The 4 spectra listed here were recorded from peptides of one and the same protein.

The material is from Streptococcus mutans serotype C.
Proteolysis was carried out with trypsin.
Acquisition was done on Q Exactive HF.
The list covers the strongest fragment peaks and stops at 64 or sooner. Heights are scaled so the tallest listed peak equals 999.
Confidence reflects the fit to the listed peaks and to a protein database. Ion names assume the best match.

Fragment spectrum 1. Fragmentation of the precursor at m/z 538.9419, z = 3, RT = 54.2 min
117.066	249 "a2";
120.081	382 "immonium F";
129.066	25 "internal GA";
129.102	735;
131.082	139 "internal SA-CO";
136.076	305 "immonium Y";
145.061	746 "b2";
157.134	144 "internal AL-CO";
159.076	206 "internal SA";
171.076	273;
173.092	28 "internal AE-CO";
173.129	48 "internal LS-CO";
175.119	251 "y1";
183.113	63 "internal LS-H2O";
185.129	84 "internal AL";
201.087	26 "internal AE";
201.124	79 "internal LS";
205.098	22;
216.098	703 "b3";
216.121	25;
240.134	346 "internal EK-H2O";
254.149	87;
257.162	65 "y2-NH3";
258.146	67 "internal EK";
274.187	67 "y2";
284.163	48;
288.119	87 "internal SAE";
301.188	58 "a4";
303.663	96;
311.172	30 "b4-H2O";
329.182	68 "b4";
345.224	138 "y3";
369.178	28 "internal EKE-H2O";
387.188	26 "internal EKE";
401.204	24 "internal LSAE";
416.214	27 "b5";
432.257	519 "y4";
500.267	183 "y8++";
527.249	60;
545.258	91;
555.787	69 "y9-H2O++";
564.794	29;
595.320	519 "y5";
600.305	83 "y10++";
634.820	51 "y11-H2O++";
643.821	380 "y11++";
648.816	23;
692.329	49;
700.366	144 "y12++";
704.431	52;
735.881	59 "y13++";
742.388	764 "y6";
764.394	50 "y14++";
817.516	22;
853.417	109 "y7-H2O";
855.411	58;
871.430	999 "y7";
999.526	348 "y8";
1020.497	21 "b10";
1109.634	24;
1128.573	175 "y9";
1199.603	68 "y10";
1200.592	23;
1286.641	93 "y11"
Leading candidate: SGALSAEKEFYSAVR, very strong

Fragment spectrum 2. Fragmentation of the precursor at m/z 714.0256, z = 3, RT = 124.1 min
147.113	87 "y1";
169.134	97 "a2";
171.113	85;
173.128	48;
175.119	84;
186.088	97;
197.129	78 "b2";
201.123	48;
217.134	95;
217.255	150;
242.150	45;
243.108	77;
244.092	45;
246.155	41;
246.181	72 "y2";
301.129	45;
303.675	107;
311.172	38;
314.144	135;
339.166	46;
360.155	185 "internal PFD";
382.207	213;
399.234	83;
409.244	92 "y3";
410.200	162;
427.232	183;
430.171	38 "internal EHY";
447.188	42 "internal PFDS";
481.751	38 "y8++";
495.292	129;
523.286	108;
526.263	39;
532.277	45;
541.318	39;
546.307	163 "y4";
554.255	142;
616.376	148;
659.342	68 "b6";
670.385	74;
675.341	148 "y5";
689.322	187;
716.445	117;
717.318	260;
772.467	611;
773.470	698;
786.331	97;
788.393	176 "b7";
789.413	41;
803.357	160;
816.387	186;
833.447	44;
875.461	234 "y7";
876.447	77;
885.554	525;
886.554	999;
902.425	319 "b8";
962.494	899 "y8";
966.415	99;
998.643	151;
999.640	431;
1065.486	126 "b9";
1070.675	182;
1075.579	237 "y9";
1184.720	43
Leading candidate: VPFDSLENYISSIEHYVK, very strong
Probable second peptide in the scan: LGANAILGVSIAVAR (2+), giving b2 171.11, y1 175.12, b3 242.15, y2 246.16, b5 427.23, y6 616.38, y8 772.47, y9 885.55

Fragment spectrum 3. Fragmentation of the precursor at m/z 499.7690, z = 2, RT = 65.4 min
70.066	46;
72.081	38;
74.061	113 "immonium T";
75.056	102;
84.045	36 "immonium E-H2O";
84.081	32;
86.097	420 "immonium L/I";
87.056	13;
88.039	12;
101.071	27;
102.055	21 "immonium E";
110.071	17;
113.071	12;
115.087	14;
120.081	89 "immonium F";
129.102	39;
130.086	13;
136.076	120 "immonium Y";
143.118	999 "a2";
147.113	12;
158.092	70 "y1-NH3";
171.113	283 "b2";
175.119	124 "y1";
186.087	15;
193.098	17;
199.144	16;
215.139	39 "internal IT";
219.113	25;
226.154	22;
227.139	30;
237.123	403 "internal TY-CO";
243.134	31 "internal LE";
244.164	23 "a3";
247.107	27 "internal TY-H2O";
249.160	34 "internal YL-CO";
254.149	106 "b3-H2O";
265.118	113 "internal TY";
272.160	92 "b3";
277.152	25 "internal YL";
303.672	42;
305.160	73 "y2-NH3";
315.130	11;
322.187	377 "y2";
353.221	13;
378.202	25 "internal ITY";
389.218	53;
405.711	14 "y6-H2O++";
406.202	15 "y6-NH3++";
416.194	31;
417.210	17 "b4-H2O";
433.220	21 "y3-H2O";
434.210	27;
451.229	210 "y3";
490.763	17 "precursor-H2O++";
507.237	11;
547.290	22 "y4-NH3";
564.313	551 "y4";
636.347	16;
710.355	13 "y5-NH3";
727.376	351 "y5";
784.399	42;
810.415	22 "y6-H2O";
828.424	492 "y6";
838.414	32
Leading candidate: GITYLEFR, very strong

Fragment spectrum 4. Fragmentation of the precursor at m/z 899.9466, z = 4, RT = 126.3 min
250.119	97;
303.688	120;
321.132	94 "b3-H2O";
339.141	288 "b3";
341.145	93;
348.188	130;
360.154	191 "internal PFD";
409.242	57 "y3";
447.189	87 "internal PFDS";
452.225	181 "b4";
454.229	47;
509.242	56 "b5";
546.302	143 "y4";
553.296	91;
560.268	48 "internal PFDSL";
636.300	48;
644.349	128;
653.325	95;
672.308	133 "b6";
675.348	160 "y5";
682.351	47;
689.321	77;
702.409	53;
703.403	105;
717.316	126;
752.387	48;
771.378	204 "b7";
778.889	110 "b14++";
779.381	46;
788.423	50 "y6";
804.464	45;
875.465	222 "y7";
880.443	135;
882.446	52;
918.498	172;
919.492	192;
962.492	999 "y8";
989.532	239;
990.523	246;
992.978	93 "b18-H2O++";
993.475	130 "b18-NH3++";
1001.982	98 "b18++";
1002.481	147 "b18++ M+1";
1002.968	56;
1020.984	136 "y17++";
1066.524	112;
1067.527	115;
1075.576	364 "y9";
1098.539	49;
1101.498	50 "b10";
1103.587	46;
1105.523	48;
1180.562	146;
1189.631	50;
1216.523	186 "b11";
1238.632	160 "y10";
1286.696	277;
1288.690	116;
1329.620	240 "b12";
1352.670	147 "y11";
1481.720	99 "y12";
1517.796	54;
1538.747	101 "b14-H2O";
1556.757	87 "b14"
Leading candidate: NSHLGYVNTDDIKVPFDSLENYISSIEHYVK, very strong

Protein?
Glutathione biosynthesis bifunctional protein GshAB (gshAB, Q8DW15).

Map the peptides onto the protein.
NSHLGYVNTDDIKVPFDSLENYISSIEHYVK (216-246), VPFDSLENYISSIEHYVK (229-246), SGALSAEKEFYSAVR (247-261), GITYLEFR (275-282).

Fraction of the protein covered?
7% (54 of 754 residues).